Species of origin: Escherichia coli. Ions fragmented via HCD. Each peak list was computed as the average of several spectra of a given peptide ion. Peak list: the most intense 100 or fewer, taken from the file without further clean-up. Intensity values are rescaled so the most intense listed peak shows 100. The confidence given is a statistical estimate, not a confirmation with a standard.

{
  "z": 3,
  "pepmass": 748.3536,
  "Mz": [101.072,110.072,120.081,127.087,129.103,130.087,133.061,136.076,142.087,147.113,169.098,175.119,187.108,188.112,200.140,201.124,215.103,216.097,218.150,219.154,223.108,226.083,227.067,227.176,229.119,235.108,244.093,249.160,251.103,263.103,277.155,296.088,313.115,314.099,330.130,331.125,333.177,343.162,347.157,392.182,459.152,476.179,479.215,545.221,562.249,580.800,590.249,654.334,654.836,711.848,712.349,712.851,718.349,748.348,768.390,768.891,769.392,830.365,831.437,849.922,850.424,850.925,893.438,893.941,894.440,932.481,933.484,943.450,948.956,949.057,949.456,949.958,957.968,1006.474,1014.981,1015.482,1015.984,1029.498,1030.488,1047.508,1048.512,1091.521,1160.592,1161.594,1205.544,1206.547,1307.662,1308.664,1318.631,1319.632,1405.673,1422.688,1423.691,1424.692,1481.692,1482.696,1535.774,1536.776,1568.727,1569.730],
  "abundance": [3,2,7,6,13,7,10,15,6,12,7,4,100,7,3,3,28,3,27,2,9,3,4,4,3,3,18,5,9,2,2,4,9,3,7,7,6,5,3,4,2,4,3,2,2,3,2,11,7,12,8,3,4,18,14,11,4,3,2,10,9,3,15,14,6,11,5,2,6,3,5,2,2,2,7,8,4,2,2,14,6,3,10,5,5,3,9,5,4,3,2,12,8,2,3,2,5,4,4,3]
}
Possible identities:
#1 DVDQSYLDFLDTLRNDDAK (prob. 99%)
Mods: none
Calculated mass: 2242.0390 Da
Interpreted peaks: y1 +K (147.113), y2 +A (218.150), y3 +D (333.177), y5 +ND (562.249), y6 +R (718.349), y7 +L (831.437), y8 +T (932.481), y9 +D (1047.508), y10 +L (1160.592), y10^2 (580.800), y11 +F (1307.662), y11^2 (654.334), y12 +D (1422.688), y12^2 (711.848), y13 +L (1535.774), y13^2 (768.390), y14^2 +Y (849.922), y15^2 +S (893.438), y17^2 +DQ (1014.981), b2 +DV (215.103), b3 +D (330.130), b5 +QS (545.221), y1-H2O (129.103), y1-NH3 (130.087), y2-H2O (200.140), y2-NH3 (201.124), y9-H2O (1029.498), y9-NH3 (1030.488), y12-NH3 (1405.673), y16-NH3^2 (948.956), y17-NH3^2 (1006.474), a2 (187.108), precursor^3 (748.348), int. QS (216.097), int. SY-CO (223.108), int. LD (229.119), int. DF-CO (235.108), int. DQ (244.093), int. YL-CO (249.160), int. SY (251.103), int. DF (263.103), int. YL (277.155), int. DQS-H2O (313.115), int. DQS (331.125), int. VDQ (343.162), int. YLD (392.182), int. SYLD (479.215), Imm-Q (101.072), Imm-F (120.081), Imm-Y (136.076), a2 iso1 (188.112), y2 iso1 (219.154), y11^2 iso1 (654.836), y12^2 iso1 (712.349), y12^2 iso2 (712.851), y13^2 iso1 (768.891), y13^2 iso2 (769.392), y14^2 iso1 (850.424), y14^2 iso2 (850.925), y15^2 iso1 (893.941), y15^2 iso2 (894.440), y8 iso1 (933.484), y16-NH3^2 iso1 (949.456), y16-NH3^2 iso2 (949.958), y17^2 iso1 (1015.482), y17^2 iso2 (1015.984), y9 iso1 (1048.512), y10 iso1 (1161.594), y11 iso1 (1308.664), y12 iso1 (1423.691), y12 iso2 (1424.692), y13 iso1 (1536.776)